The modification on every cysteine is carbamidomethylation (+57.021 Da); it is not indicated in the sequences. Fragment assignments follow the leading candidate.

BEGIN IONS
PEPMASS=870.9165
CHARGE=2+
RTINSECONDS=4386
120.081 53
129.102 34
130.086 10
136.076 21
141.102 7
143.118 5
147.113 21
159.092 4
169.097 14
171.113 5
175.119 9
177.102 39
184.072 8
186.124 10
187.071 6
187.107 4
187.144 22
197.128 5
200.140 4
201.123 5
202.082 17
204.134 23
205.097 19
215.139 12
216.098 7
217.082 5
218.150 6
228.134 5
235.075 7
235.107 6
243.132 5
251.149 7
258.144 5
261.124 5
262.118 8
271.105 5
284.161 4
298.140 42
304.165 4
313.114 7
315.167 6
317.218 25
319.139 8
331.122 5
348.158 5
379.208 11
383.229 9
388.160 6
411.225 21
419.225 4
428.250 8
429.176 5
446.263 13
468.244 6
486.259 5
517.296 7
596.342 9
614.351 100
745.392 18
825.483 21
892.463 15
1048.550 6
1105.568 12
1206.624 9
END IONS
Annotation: 147.113 = y1 +K; 204.134 = y2 +G; 317.218 = y3 +L; 446.263 = y4 +E; 517.296 = y5 +A; 614.351 = y6 +P; 745.392 = y7 +M; 892.463 = y8 +F; 1048.550 = y10 +GV; 1105.568 = y11 +G; 1206.624 = y12 +T; 205.097 = b2 +GF; 319.139 = b3 +N; 129.102 = y1-18; 130.086 = y1-17; 186.124 = y2-18; 187.107 = y2-17; 428.250 = y4-18; 596.342 = y6-18; 388.160 = b4-18; 177.102 = a2; 141.102 = internal-PA-28; 143.118 = internal-LG-28; 169.097 = internal-PA; 171.113 = internal-LG; 184.072 = internal-NS-18; 202.082 = internal-NS; 215.139 = internal-EL-28; 216.098 = internal-TGG; 217.082 = internal-SE; 243.132 = internal-EL; 262.118 = internal-FN; 298.140 = internal-PAE; 304.165 = internal-GVF; 313.114 = internal-NSE-18; 315.167 = internal-TGGV; 331.122 = internal-NSE; 411.225 = internal-PAEL; 468.244 = internal-PAELG; 120.081 = imm. F
Proposed sequence: GFNSETGGVFMPAELGK [high, 99%]
Intensity explained: 77%
Cleavages seen: 13 of 16
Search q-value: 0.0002
Protein: Threonine synthase, putative (TDE_2192, Q73KM5)
Precursor neutral mass: 1739.818 Da

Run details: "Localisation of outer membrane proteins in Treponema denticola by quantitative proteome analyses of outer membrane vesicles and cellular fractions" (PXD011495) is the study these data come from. Sample source (organism): Treponema denticola ATCC 35405. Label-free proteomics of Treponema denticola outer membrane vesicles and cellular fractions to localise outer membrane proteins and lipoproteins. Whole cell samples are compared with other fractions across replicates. Conditions of this sample: strain: ATCC 35405. The proteins underwent trypsin digestion. The instrument was Q Exactive.